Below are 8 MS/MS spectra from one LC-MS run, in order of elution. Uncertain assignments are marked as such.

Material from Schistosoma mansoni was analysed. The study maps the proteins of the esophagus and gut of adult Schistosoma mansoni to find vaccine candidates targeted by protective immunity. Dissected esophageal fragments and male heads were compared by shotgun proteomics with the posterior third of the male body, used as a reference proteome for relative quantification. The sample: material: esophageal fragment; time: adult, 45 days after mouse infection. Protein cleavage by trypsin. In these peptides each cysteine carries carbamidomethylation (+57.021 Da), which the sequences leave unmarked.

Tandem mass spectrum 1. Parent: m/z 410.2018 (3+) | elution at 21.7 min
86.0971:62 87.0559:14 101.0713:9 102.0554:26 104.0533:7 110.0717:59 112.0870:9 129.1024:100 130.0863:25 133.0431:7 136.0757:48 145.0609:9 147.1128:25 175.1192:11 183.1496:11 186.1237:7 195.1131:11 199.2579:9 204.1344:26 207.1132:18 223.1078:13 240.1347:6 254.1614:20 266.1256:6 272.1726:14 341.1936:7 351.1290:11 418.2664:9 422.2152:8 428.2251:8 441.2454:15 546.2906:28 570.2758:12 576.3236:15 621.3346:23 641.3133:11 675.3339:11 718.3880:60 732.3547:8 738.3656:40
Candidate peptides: {"[Gln->pyro-Glu]-QKHYFNSHGK": "75%"}
Annotation: 87.0559 [Imm-N]; 101.0713 [Imm-Q]; 110.0717 [Imm-H]; 129.1024 [y1-H2O]; 130.0863 [y1-NH3]; 136.0757 [Imm-Y]; 147.1128 [y1]; 186.1237 [y2-H2O]; 204.1344 [y2]; 223.1078 [b2-NH3]; 240.1347 [b2]; 341.1936 [y3]; 428.2251 [y4]

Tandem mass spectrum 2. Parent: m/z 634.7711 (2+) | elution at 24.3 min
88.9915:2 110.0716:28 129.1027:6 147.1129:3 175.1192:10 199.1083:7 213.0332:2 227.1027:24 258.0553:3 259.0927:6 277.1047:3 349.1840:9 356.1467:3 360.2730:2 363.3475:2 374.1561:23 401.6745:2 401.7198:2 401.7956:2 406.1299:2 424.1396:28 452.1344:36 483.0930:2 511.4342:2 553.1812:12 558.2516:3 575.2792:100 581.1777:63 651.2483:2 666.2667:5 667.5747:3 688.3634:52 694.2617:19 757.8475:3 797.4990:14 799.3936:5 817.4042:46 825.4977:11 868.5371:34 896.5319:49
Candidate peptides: not identified

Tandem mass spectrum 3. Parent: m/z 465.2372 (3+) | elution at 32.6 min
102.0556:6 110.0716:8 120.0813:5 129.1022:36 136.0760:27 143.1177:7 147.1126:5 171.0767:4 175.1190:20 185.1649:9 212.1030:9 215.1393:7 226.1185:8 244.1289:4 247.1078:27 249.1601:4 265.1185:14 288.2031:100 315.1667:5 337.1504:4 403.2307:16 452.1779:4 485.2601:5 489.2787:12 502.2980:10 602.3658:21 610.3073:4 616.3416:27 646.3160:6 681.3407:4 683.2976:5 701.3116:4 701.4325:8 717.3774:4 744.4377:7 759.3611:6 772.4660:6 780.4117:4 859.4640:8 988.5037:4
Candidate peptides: none found

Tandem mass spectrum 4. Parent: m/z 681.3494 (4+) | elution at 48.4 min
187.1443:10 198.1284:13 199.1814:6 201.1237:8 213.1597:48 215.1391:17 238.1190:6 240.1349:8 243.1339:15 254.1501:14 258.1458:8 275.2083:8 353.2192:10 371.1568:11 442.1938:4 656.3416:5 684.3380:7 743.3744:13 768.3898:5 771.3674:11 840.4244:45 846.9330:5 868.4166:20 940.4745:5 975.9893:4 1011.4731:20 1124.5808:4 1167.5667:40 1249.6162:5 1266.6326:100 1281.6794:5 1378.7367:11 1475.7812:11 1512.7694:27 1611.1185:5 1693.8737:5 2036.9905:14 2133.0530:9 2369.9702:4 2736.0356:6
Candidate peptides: no reliable match

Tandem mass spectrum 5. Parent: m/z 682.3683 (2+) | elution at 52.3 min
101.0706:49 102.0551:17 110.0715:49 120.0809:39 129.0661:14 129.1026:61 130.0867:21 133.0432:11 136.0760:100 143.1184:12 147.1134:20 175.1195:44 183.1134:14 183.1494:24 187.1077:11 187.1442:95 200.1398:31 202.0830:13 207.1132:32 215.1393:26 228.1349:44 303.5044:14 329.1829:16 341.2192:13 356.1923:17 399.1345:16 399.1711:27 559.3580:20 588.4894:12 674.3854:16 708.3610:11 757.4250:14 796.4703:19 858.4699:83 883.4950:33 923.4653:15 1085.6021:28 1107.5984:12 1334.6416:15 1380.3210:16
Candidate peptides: {"TLNLTM[Oxidation]DLVTAR": "70%"}
Annotation: 175.1195 [y1]; 187.1442 [a2]; 215.1393 [b2]; 329.1829 [b3]; 559.3580 [y5]; 674.3854 [y6]; 757.4250 [y7-CH4SO]; 858.4699 [y8-CH4SO]; 1085.6021 [y10-CH4SO]

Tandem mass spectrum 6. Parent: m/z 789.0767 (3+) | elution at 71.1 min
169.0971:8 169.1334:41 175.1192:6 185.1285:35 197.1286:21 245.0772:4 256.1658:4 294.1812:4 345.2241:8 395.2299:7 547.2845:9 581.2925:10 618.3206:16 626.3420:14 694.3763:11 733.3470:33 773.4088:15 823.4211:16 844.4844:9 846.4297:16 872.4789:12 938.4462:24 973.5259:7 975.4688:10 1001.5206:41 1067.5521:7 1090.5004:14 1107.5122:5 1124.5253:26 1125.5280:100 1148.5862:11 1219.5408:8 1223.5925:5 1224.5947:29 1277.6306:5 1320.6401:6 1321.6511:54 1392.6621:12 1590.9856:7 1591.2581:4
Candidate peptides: unknown
Several fragments fit a peptide of similar m/z: RGPPFAFVEFEDELDASDAVR, charge 3, m/z 789.72; its peaks: 175.1192 [y1]; 345.2241 [y3]; 547.2845 [y5]; 618.3206 [y6]; 626.3420 [b6]; 733.3470 [y7]; 773.4088 [b7]; 846.4297 [y8]; 872.4789 [b8]; 975.4688 [y9]; 1001.5206 [b9]; 1090.5004 [y10]; 1148.5862 [b10]; 1219.5408 [y11]; 1277.6306 [b11]; 1392.6621 [b12]

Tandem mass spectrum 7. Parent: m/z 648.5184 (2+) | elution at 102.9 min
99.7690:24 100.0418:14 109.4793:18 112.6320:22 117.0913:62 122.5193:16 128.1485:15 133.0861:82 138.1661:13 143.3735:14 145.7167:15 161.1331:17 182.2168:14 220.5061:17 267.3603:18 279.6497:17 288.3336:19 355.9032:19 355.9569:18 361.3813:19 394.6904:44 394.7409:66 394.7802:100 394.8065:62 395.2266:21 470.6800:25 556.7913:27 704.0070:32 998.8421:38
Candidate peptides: no confident match

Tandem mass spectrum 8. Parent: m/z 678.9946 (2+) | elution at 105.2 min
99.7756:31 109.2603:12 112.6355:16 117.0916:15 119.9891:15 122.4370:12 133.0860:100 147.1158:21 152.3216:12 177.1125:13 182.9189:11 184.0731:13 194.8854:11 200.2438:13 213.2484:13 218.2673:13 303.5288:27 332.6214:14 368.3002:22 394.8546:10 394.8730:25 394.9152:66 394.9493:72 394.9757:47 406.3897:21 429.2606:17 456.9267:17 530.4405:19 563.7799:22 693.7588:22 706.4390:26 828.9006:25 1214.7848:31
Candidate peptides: no confident match